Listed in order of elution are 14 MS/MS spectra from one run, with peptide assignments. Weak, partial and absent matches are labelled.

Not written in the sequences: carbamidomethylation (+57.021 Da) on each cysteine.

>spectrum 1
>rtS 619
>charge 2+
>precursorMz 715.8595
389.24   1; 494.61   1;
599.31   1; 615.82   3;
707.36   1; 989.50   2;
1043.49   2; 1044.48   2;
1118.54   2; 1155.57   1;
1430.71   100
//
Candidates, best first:
- AELENERAELEK (confidence 0.90)
Modified residues: none; Calculated mass: 1429.7049 Da; Precursor mass error: -0.3 ppm; Share of listed intensity explained: 92%; Bonds covered: 3 of 11
Fragment assignments: {"y3": 389.24, "y10^2": 615.82, "b10": 1155.57, "precursor-NH3^2": 707.36, "precursor": 1430.71}

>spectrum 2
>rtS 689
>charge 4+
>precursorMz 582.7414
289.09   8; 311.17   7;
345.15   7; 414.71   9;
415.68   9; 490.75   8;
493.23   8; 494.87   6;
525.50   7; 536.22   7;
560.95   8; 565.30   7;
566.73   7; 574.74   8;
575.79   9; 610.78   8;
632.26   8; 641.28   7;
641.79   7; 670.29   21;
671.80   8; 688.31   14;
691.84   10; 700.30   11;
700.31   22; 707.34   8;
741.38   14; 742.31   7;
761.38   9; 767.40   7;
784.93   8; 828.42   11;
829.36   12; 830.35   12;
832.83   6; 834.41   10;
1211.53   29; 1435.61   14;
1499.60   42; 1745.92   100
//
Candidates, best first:
- KECPNAECGAGTFM(+15.99)ANHFDR (confidence 0.90)
Modified residues: oxidation on M14; Calculated mass: 2326.9518 Da; Precursor mass error: -6.6 ppm; Share of listed intensity explained: 32%; Bonds covered: 6 of 19
Fragment assignments: {"y5": 688.31, "y10": 1211.53, "y11^2": 641.79, "y12^2": 670.29, "y13": 1499.60, "b6": 700.31, "b7": 829.36, "y6-NH3": 742.31, "y13-CH4SO": 1435.61}

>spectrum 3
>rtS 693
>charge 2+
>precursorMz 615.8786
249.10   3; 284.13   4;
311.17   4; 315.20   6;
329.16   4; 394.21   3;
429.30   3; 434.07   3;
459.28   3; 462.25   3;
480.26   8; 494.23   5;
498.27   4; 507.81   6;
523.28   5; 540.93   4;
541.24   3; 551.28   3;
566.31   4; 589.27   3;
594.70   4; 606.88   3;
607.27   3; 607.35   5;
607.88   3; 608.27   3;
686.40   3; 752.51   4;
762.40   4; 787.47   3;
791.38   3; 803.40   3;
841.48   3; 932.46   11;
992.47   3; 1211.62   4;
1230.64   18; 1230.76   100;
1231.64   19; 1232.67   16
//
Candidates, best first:
- EHVIKPVIPAK (confidence 0.90)
Modified residues: none; Calculated mass: 1229.7496 Da; Precursor mass error: -5.6 ppm; Share of listed intensity explained: 42%; Bonds covered: 3 of 10
Fragment assignments: {"y3": 315.20, "y7": 752.51, "b5": 607.35, "b2-H2O": 249.10, "b6-H2O": 686.40, "precursor-H2O^2": 606.88, "precursor": 1230.76}

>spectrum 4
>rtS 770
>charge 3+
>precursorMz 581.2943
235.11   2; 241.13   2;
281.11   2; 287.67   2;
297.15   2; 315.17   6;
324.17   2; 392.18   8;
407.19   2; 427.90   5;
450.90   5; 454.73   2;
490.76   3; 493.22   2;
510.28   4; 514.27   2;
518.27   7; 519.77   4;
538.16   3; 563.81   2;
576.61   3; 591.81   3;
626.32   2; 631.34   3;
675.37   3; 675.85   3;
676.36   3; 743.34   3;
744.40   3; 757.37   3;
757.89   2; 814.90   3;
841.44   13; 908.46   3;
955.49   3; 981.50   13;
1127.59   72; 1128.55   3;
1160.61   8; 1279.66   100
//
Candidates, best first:
- IDYAPGGINPPHTHPR (confidence 0.99)
Modified residues: none; Calculated mass: 1740.8696 Da; Precursor mass error: -4.9 ppm; Share of listed intensity explained: 50%; Bonds covered: 10 of 15
Fragment assignments: {"y4": 510.28, "y5^2": 324.17, "y6": 744.40, "y7": 841.44, "y8": 955.49, "y11^2": 591.81, "y12": 1279.66, "y13^2": 675.85, "y13^3": 450.90, "y14^2": 757.37, "y15^2": 814.90, "b3": 392.18, "y5-H2O^2": 315.17, "y12-H2O^2": 631.34}

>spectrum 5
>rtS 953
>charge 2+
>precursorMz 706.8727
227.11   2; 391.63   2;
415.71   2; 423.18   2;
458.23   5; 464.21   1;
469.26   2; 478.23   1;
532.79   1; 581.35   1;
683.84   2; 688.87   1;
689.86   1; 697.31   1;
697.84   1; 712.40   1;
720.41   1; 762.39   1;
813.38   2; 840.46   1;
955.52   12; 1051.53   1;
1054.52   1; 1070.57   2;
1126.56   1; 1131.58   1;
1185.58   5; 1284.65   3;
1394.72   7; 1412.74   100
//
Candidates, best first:
- KVDDPEQLEAIR (confidence 0.90)
Modified residues: none; Calculated mass: 1411.7307 Da; Precursor mass error: +0.1 ppm; Share of listed intensity explained: 19%; Bonds covered: 5 of 11
Fragment assignments: {"y8": 955.52, "y9": 1070.57, "y10": 1185.58, "y11": 1284.65, "b4": 458.23, "b9": 1054.52, "y6-NH3": 712.40, "y7-H2O": 840.46, "y8-H2O^2": 469.26}

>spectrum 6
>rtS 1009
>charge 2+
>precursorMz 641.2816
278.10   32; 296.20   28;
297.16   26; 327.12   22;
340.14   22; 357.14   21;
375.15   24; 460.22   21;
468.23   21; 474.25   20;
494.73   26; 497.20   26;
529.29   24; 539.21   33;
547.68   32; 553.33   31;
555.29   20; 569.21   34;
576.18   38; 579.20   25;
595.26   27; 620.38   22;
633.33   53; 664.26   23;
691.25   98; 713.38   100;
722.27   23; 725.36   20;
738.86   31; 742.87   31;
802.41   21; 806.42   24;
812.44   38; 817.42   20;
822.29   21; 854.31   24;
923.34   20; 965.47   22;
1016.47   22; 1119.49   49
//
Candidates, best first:
- AGLVSYGDGSPDSG (confidence 0.90)
Modified residues: none; Calculated mass: 1280.5521 Da; Precursor mass error: -2.7 ppm; Share of listed intensity explained: 19%; Bonds covered: 4 of 13
Fragment assignments: {"y4": 375.15, "y8": 691.25, "y9": 854.31, "b12": 1119.49, "y4-H2O": 357.14, "y10-H2O": 923.34}

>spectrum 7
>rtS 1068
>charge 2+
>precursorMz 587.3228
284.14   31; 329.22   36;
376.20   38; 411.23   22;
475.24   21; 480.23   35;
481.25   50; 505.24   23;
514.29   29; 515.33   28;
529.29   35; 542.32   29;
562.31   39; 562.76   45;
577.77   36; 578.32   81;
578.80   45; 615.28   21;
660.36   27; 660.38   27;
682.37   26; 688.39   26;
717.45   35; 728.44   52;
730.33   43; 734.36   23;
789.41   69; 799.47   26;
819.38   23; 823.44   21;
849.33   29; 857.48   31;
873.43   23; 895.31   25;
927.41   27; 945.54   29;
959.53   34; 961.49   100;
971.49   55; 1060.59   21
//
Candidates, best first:
- VITAESVVAER (confidence 0.85)
Modified residues: none; Calculated mass: 1172.6401 Da; Precursor mass error: -7.7 ppm; Share of listed intensity explained: 30%; Bonds covered: 3 of 10
Fragment assignments: {"y6": 660.36, "y7": 789.41, "y9": 961.49, "y9^2": 481.25, "b5": 514.29, "b7-H2O": 682.37, "precursor-H2O^2": 578.32, "precursor-NH3^2": 578.80}

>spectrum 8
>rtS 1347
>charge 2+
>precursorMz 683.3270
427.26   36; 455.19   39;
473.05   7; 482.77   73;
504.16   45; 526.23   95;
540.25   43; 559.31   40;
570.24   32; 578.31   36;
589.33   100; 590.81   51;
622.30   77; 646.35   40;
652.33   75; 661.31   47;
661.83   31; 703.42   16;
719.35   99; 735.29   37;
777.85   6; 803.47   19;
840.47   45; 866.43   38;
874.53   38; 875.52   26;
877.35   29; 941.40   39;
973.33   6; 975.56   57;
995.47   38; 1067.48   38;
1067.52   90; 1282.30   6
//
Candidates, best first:
- AEVAEFCNALGGK (confidence 0.90)
Modified residues: only the fixed ones; Calculated mass: 1364.6395 Da; Precursor mass error: -0.0 ppm; Share of listed intensity explained: 14%; Bonds covered: 4 of 12
Fragment assignments: {"y6": 559.31, "y7": 719.35, "y8": 866.43, "y9": 995.47}

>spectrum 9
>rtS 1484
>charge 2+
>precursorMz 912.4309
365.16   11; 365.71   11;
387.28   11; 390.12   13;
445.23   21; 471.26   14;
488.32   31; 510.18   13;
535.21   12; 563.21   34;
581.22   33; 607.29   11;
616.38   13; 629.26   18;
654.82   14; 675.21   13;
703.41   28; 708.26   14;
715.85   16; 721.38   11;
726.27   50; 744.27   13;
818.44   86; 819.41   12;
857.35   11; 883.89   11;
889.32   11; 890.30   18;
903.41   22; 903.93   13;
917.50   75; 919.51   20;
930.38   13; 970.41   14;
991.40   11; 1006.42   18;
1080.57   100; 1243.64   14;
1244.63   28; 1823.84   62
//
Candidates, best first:
- SYNDTYYVDSQTVLR (confidence 0.99)
Modified residues: none; Calculated mass: 1822.8374 Da; Precursor mass error: +5.4 ppm; Share of listed intensity explained: 65%; Bonds covered: 8 of 14
Fragment assignments: {"y3": 387.28, "y4": 488.32, "y5": 616.38, "y6": 703.41, "y7": 818.44, "y8": 917.50, "y9": 1080.57, "y10": 1243.64, "b5": 581.22, "b6": 744.27, "b8": 1006.42, "b5-H2O": 563.21, "b6-H2O": 726.27, "b7-H2O": 889.32, "precursor-H2O^2": 903.41, "precursor-NH3^2": 903.93, "precursor": 1823.84}

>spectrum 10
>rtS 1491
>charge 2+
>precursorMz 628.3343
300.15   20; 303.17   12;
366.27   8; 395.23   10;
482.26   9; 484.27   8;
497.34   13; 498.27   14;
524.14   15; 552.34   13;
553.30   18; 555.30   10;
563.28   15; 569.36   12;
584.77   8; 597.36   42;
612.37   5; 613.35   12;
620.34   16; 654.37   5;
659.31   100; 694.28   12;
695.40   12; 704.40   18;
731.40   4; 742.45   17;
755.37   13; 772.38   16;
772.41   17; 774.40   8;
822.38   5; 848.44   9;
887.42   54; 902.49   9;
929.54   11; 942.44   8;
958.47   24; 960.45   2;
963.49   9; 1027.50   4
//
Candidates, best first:
- ALLADLSGPDQR (confidence 0.90)
Modified residues: none; Calculated mass: 1254.6568 Da; Precursor mass error: -2.2 ppm; Share of listed intensity explained: 49%; Bonds covered: 5 of 11
Fragment assignments: {"y2": 303.17, "y6": 659.31, "y7": 772.38, "y8": 887.42, "y9": 958.47, "b5": 484.27, "b6": 597.36, "y7-NH3": 755.37, "a6": 569.36, "internal LAD": 300.15}

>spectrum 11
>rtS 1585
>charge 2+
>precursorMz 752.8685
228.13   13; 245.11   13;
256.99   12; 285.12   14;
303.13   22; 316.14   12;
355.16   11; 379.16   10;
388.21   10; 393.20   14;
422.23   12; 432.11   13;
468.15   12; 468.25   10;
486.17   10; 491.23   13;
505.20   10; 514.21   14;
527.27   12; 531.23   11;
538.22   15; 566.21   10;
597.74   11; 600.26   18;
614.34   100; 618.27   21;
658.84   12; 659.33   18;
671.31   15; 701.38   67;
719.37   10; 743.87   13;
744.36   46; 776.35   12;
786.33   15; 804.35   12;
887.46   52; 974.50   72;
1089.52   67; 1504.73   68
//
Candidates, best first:
- STNLDSWSPEQLK (confidence 0.99)
Modified residues: none; Calculated mass: 1503.7205 Da; Precursor mass error: +1.3 ppm; Share of listed intensity explained: 72%; Bonds covered: 7 of 12
Fragment assignments: {"y5": 614.34, "y6": 701.38, "y7": 887.46, "y8": 974.50, "y9": 1089.52, "y11^2": 658.84, "b3": 303.13, "b5": 531.23, "b6": 618.27, "b7": 804.35, "b3-H2O": 285.12, "b5-NH3": 514.21, "b6-H2O": 600.26, "b7-H2O": 786.33, "a7": 776.35, "precursor-H2O^2": 743.87, "precursor-NH3^2": 744.36, "precursor": 1504.73, "internal PEQ": 355.16}

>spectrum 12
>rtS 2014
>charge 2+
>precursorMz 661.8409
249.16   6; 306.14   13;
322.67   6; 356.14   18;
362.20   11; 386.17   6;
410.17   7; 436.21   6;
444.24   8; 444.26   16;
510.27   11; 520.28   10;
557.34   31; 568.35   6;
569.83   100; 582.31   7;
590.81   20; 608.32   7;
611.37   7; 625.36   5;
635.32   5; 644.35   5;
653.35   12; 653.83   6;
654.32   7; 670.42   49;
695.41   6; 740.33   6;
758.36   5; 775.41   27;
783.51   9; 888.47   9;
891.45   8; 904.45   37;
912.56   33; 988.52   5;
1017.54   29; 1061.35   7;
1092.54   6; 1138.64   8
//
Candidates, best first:
- AAYLENWLTNK (confidence 0.99)
Modified residues: none; Calculated mass: 1321.6667 Da; Precursor mass error: +0.5 ppm; Share of listed intensity explained: 25%; Bonds covered: 5 of 10
Fragment assignments: {"y3": 362.20, "y6": 775.41, "y7": 904.45, "y8": 1017.54, "y9^2": 590.81, "b3": 306.14, "y5-NH3": 644.35, "y5-NH3^2": 322.67}
Looks chimeric with: AIPEEIILPATR (2+), giving y4 444.26, y5 557.34, b6 653.35, y6 670.42, y7 783.51, y10 1138.64

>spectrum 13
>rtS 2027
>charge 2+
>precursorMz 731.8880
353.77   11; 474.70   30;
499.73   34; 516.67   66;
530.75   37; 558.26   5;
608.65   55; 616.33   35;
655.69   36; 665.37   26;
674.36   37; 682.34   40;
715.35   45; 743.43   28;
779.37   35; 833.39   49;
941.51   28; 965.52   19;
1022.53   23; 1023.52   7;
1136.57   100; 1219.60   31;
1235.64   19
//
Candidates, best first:
- VAGVNGGFFELQPK (confidence 0.90)
Modified residues: none; Calculated mass: 1461.7616 Da; Precursor mass error: -0.1 ppm; Share of listed intensity explained: 29%; Bonds covered: 6 of 13
Fragment assignments: {"y8": 965.52, "y9": 1022.53, "y10": 1136.57, "y11": 1235.64, "y13^2": 682.34, "b12": 1219.60}

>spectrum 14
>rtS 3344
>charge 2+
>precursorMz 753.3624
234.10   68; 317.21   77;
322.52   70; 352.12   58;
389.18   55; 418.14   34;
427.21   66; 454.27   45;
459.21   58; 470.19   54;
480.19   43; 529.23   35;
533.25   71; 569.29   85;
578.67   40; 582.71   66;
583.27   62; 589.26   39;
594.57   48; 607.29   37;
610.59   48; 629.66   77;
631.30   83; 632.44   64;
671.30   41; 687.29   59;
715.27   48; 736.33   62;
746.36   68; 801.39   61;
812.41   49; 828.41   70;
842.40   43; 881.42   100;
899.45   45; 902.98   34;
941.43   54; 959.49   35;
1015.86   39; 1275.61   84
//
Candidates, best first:
- GADGDIVSAIMELTN (confidence 0.60)
Fragment assignments: {"y2": 234.10, "y5": 607.29, "b6": 529.23, "b10": 899.45, "y4-NH3": 459.21, "y5-H2O": 589.26, "y9-H2O": 959.49, "b10-H2O": 881.42}

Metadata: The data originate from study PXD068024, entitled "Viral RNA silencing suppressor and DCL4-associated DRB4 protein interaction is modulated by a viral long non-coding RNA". Species of origin: Nicotiana benthamiana. The study searches for host protein partners of the beet necrotic yellow vein virus silencing suppressor p14 in Nicotiana benthamiana leaves. Partners were captured by anti-Flag immunoprecipitation of transiently expressed Flag-p14 (against untagged p14) and by TurboID proximity labelling of TurboID-EYFP-p14 (against TurboID-EYFP), three biological replicates per construct, followed by LC-MS/MS. Conditions of this sample: material: leaf; treatment: TurboID-EYFP-p14 (bait); extract: streptavidin enrichment of biotinylated proteins; dose: 200 µM biotin; time: 40 h post-infiltration plus 6 h biotin; method: timsTOF Pro 2, DDA. Protease: trypsin.